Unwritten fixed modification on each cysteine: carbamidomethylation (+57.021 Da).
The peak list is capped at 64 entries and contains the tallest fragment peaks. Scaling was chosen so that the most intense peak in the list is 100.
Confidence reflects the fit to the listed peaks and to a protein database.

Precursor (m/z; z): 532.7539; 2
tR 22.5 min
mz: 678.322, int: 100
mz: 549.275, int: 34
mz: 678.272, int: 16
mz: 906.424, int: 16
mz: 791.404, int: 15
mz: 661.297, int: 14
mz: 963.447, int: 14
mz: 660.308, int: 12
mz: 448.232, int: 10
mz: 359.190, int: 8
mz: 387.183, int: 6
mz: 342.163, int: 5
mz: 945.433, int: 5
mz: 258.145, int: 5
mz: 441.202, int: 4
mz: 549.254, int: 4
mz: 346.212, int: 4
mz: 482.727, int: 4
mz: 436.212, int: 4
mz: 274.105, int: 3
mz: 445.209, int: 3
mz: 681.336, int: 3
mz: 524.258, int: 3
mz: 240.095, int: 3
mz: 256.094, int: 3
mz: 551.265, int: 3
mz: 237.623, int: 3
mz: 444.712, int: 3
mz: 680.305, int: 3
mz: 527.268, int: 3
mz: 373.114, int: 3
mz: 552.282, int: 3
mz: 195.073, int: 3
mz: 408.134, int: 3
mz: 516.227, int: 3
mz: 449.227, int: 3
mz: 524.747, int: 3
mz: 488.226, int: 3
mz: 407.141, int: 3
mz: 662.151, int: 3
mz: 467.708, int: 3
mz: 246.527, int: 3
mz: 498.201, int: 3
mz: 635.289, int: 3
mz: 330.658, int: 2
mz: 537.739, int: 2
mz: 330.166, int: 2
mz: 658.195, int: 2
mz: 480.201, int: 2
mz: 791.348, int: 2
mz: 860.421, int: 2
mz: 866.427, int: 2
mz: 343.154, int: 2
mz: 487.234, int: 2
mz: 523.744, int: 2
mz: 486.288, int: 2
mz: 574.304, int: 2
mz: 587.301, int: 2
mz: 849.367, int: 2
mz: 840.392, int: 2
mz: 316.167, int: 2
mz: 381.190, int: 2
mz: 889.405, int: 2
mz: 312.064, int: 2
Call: TGN(deam)LETCLR
Estimated probability: 99%
Modified residues: deamidation on N3 | Elemental formula: C42H73N13O17S | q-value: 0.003 | Residues the ladder does not order: C7-R9
Fragment matches:
- y3+, 448.232
- y4+, 549.275
- y5+, 678.322
- y6+, 791.404
- y7+, 906.424
- y8+, 963.447
- b3+, 274.105
- b4+, 387.183
- b5+, 516.227
- y5-H2O+, 660.308
- y5-NH3+, 661.297
- y5-H2O++, 330.658
- y7-NH3+, 889.405
- y7-H2O++, 444.712
- y7-NH3++, 445.209
- y8-H2O+, 945.433
- b3-H2O+, 256.094
- a4+, 359.190
- p-H2O++, 523.744

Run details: Taxon: Rattus norvegicus. Peptides were generated by digestion with trypsin. Acquisition instrument: timsTOF Pro.